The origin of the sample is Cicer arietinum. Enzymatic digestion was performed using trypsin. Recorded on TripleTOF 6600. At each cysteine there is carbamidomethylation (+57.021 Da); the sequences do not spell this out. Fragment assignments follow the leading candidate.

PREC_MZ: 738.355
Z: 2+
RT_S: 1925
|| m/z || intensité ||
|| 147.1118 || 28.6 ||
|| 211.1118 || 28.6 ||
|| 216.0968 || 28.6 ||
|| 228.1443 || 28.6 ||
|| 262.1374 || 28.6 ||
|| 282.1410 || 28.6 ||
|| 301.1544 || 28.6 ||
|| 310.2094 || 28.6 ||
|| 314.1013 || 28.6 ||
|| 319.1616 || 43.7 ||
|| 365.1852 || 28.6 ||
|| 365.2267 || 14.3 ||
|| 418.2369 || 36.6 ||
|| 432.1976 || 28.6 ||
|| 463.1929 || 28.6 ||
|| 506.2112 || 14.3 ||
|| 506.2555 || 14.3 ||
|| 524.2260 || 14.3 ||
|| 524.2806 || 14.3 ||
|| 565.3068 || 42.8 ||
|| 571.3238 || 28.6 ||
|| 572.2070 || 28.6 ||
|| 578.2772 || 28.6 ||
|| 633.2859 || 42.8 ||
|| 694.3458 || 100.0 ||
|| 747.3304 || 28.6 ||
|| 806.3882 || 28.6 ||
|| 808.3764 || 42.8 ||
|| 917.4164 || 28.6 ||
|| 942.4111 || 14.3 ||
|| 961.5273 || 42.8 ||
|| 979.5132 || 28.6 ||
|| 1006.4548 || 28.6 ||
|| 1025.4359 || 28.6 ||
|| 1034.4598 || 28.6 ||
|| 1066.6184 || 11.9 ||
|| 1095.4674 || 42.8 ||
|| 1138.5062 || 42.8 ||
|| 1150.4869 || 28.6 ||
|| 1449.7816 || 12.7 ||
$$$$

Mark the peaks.
y1 +K at 147.1118, y2 +D at 262.1374, y3 +G at 319.1616, y4 +V at 418.2369, y5 +F at 565.3068, y6 +E at 694.3458, y7 +N at 808.3764, y10 +NES at 1138.5062, y3-H2O at 301.1544, y9-H2O at 1006.4548, a3 at 310.2094

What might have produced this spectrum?
[Gln->pyro-Glu]-QLLNESNEFVGDK
Assignment confidence: 99%